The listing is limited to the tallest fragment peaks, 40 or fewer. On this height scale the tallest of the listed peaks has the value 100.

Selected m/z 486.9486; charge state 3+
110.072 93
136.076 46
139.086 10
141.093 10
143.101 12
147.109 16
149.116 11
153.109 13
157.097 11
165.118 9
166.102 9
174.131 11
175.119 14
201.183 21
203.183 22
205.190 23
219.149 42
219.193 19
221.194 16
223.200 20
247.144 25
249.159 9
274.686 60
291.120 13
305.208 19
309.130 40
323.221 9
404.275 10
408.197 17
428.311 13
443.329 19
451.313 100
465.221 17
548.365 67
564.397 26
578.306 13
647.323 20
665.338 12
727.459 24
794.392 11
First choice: NGHVGISFVPK[+304.2054] [very high]
Formula: C60[13C]7H107N18[15N]O17
Monoisotopic mass: 1457.8298 Da
Precursor mass error: -4.0 ppm
Cleavages seen: 7 of 10
Observed mass: 1457.824 Da
Order not shown by the fragments: N1-H3, F8-V9
Fragment assignments:
| m/z | ion |
|---|---|
| 451.313 | y1 |
| 548.365 | y2 |
| 274.686 | y2^2+ |
| 309.130 | b3 |
| 408.197 | b4 |
| 465.221 | b5 |
| 578.306 | b6 |
| 665.338 | b7 |
| 291.120 | b3-H2O |
| 647.323 | b7-H2O |
| 794.392 | b8-H2O |
| 157.097 | VG internal |
| 219.149 | FV-CO internal |
| 247.144 | FV internal |
| 110.072 | imm(H) |

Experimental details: Proteins were digested with trypsin. Acquired on Q Exactive.